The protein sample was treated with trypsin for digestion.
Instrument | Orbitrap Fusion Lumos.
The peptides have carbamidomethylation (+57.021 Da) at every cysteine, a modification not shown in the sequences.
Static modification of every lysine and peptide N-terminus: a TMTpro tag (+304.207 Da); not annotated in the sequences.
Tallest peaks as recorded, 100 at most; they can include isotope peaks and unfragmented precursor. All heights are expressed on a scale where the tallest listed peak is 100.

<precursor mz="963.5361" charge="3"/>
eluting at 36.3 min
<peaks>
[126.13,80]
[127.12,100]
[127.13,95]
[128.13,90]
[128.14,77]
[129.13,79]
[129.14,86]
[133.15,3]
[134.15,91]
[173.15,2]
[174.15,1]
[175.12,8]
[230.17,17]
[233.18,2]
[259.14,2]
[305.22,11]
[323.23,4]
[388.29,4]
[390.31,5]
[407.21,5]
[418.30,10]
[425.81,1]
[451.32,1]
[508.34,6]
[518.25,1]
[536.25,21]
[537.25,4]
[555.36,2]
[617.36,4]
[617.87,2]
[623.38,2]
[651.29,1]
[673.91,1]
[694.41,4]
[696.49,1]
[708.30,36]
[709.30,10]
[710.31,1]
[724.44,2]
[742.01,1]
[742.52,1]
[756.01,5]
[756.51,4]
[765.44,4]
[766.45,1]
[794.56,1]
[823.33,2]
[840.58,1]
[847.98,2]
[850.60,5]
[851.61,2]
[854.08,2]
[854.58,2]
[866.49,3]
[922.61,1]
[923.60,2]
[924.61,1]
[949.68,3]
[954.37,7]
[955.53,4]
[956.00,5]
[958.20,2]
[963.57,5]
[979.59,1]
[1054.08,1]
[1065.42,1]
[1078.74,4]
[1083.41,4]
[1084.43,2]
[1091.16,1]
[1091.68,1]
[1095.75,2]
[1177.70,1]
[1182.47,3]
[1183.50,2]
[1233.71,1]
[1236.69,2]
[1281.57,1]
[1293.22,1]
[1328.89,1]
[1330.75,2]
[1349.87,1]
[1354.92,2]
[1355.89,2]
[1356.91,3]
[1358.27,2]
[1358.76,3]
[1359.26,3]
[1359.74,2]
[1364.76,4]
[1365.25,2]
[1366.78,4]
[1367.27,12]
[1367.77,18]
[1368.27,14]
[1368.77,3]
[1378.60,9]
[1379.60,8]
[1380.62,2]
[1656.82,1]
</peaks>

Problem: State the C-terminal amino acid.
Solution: Arginine [R].

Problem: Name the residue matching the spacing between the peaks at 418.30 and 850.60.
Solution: The match is lysine (K) with a TMTpro tag: gap 432.30, residue mass 432.30.

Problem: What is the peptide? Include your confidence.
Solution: IKVEKPVVEMDGDEMTR
Est. probability: 90%

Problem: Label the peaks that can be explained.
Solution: 126.13: reporter, 127.12: reporter, 127.13: reporter, 128.13: reporter, 128.14: reporter, 129.13: reporter, 129.14: reporter, 133.15: reporter, 134.15: reporter, 175.12: y1, 259.14: y2-17, 305.22: whole tag, 390.31: a1, 407.21: y3, 418.30: b1, 425.81: b2^2, 518.25: y4-18, 536.25: y4, 537.25: y4+i, 651.29: y5, 708.30: y6, 709.30: y6+i, 710.31: y6+2i, 756.01: b5^2, 756.51: b5^2+i, 823.33: y7, 850.60: b2, 851.61: b2+i, 854.08: b7^2, 854.58: b7^2+i, 949.68: b3, 954.37: y8, 1065.42: y9-18, 1083.41: y9, 1091.16: b11^2, 1182.47: y10, 1378.60: y12, 1379.60: y12+i

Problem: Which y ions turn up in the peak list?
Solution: y1, y3, y4, y5, y6, y7, y8, y9, y10 and y12.

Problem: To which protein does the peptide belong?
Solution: Isocitrate dehydrogenase [NADP], mitochondrial (Idh2, P54071), residues 44 to 60.

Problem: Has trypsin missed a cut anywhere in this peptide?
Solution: No cut occurred after K2, so the count is 1.